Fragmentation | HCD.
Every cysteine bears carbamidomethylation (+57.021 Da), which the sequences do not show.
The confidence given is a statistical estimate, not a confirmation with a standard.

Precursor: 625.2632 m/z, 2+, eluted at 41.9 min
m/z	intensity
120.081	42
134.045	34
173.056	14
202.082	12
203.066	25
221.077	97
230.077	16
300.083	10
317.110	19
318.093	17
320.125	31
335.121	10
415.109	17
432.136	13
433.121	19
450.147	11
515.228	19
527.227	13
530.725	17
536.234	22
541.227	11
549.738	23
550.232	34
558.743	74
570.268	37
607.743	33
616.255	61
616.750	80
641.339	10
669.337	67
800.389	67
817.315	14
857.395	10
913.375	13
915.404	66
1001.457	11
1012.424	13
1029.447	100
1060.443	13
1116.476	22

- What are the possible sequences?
  GDFIHVMDNSD
Confidence: very strong

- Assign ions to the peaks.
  {"y1": 134.05, "y2": 221.08, "y3": 335.12, "y4": 450.15, "y7": 817.32, "b2": 173.06, "b3": 320.13, "b5": 570.27, "b6": 669.34, "b8": 915.40, "b9": 1029.45, "b9++": 515.23, "b10": 1116.48, "b10++": 558.74, "y2-H2O": 203.07, "y3-H2O": 317.11, "y3-NH3": 318.09, "y4-H2O": 432.14, "y4-NH3": 433.12, "y8-NH3": 913.38, "y9-NH3": 1060.44, "y9-NH3++": 530.73, "b9-NH3": 1012.42, "b10-H2O++": 549.74, "b10-NH3++": 550.23, "a6": 641.34, "a9": 1001.46, "prec-H2O++": 616.26, "prec-NH3++": 616.75, "int NS": 202.08, "int DN": 230.08, "imm(F)": 120.08}